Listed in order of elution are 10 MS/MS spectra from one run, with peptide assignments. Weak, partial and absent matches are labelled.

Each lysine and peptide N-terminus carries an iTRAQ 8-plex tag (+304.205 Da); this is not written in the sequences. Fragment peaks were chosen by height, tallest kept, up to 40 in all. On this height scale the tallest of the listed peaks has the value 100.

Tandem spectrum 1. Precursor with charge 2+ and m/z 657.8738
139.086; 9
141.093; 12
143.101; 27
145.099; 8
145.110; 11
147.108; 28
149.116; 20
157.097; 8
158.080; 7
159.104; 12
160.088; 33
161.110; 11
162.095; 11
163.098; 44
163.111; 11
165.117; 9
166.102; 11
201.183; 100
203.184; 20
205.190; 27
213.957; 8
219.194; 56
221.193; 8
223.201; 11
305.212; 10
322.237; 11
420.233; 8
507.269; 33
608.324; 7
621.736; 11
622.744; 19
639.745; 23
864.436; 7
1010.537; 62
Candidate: DSSGNVK, unlikely
Annotated peaks:
m/z 305.21: whole tag
m/z 420.23: b1
m/z 507.27: b2
m/z 864.44: b6

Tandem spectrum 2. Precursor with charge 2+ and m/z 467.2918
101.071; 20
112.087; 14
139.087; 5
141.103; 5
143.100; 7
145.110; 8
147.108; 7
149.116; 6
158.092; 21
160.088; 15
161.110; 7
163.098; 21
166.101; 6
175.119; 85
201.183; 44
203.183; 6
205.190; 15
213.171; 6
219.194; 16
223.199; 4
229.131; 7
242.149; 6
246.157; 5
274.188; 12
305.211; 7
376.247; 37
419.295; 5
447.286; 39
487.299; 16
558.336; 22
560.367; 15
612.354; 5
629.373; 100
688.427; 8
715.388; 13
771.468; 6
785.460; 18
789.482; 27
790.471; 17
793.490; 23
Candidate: none found

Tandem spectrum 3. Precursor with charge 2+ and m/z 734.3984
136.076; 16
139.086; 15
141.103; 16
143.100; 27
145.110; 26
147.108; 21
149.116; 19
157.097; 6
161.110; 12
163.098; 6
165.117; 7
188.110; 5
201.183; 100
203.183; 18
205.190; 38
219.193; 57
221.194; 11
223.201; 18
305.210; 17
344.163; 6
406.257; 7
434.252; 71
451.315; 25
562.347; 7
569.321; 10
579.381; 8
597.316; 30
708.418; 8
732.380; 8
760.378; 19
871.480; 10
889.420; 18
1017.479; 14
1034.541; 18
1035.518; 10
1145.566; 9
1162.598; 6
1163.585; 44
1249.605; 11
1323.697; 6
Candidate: unassigned

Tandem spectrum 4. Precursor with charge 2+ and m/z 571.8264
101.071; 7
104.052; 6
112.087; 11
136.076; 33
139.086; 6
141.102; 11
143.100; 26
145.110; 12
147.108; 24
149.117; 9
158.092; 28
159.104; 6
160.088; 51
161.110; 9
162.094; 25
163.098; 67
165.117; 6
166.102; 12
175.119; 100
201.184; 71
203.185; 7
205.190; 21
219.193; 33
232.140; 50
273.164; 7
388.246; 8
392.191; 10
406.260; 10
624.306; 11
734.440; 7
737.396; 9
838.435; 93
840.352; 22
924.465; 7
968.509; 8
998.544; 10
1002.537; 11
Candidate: unassigned

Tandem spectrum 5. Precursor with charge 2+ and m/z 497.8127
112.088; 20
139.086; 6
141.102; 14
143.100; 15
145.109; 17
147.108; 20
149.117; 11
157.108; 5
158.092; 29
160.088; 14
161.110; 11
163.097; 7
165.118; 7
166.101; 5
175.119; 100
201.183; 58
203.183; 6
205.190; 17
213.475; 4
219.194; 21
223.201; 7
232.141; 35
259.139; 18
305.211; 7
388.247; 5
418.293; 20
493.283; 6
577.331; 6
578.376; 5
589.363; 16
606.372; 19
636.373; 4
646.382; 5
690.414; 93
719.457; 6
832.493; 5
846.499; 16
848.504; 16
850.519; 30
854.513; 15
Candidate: no reliable match

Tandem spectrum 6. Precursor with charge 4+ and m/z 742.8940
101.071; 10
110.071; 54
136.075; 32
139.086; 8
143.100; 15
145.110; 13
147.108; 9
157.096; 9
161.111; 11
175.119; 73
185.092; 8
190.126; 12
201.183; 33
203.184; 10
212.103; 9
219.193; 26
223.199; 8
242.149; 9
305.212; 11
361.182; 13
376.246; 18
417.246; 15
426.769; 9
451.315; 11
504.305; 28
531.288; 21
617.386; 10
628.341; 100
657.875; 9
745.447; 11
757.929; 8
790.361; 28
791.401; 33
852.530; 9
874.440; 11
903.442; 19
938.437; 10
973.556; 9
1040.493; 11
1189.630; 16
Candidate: no reliable match

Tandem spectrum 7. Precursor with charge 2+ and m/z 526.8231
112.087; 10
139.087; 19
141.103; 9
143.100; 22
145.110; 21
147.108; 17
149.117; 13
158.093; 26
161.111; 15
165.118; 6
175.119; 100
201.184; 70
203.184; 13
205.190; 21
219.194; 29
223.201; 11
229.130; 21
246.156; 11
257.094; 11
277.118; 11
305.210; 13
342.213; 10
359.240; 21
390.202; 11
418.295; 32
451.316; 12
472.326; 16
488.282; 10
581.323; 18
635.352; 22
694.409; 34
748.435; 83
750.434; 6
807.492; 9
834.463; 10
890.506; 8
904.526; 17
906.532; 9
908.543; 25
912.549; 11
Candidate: no confident match

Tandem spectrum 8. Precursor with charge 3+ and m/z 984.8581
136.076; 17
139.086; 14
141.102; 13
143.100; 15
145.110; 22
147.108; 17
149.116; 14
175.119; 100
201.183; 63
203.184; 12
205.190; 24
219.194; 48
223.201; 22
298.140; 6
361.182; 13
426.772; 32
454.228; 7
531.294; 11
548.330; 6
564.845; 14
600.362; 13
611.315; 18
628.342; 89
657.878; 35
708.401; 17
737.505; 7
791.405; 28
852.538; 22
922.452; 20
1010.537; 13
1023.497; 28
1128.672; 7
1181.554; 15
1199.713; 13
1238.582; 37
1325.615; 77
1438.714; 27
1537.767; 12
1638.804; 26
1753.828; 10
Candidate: no confident match

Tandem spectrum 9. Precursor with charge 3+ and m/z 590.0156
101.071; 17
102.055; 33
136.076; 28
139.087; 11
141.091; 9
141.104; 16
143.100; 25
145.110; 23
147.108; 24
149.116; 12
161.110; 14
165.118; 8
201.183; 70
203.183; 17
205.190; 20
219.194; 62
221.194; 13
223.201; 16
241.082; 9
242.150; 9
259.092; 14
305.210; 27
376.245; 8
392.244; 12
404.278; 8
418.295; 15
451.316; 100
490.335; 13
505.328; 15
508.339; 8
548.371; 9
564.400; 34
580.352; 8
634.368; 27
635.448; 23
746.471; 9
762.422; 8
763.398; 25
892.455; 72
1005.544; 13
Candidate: SLEEEIQALK, confident
Calculated monoisotopic mass: 1767.0239 Da; Backbone bonds with an ion: 8 of 9; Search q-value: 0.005
Annotated peaks:
m/z 101.07: Q immonium
m/z 102.06: E immonium
m/z 305.21: whole tag
m/z 392.24: b1
m/z 451.32: y1
m/z 505.33: b2
m/z 564.40: y2
m/z 634.37: b3
m/z 635.45: y3
m/z 746.47: y4-NH3
m/z 892.46: b5
m/z 1005.54: b6

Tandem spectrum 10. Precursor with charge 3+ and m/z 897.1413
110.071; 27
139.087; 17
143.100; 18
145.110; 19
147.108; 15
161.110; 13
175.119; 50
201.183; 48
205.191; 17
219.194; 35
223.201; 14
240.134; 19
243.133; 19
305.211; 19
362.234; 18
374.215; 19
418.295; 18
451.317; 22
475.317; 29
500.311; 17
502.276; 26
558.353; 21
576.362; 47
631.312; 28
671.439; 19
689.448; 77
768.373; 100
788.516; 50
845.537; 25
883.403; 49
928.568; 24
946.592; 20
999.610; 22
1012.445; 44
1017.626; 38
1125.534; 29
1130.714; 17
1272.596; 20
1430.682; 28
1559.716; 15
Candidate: no reliable match

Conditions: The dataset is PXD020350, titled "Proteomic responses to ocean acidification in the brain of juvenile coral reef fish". Sample organism: Acanthochromis polyacanthus. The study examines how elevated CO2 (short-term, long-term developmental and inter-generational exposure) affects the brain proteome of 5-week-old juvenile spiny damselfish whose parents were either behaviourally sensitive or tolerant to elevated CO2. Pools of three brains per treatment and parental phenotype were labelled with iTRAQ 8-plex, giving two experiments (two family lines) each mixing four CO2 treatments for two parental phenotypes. Recorded for this sample: material: whole brain; time: juvenile, 5 weeks old; extract: protein, tryptic peptides, SCX fractionated; mixed channels: control and elevated CO2 (short-term, long-term, inter-generational) for sensitive and tolerant parental phenotypes. Digestion: trypsin. For these measurements the instrument was Q Exactive HF.